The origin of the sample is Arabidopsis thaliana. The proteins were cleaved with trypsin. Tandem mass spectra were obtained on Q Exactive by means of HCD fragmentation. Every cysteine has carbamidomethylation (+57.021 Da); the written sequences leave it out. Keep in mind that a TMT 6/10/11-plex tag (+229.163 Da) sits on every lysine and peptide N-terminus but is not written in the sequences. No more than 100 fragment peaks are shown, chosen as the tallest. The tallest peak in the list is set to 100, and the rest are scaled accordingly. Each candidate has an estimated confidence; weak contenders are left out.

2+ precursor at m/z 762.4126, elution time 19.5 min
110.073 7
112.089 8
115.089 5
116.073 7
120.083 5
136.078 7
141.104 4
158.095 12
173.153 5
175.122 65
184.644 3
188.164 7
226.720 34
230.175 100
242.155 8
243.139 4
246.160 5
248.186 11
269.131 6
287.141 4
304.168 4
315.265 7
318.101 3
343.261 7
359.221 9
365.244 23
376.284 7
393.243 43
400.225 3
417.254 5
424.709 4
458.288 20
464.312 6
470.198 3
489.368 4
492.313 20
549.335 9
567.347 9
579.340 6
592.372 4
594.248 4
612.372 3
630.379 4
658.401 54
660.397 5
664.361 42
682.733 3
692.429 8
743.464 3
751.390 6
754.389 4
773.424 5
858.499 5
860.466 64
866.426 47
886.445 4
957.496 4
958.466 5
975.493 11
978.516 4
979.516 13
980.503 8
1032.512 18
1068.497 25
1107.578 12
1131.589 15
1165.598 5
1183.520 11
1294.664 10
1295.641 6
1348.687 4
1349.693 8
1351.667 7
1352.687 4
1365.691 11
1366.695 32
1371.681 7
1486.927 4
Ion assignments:
tag ion: 230.175
y1: 175.122
y7: 860.466
y5: 658.401
b6: 866.426
b1: 393.243
b4: 664.361
a1: 365.244
b2: 492.313
y9: 1032.512
y10: 1131.589
b7: 979.516
b8: 1107.578
y1-NH3: 158.095
y8: 975.493
b3: 549.335
imm(R-NH3): 112.089
internal LQ: 242.155
b10: 1349.693
b7 isotope: 980.503
imm(Y): 136.078
b5: 751.390
a2: 464.312
y6: 773.424
y3: 417.254
y8-NH3: 958.466
y2: 304.168
y2-NH3: 287.141
internal LE: 243.139
y8-H2O: 957.496
y3-NH3: 400.225
internal N[Deamidated]SD: 318.101
Best candidate: YVGN[Deamidated]SDLQLER
P(correct): 0.99
Molecular formula: C63[13C]4H107N16[15N]O23 | Calculated mass: 1522.7830 Da | Precursor mass error: +18.1 ppm | Cleavages seen: 10 of 10 | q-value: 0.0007 | Observed mass: 1522.811 Da | Residues the ladder does not order: none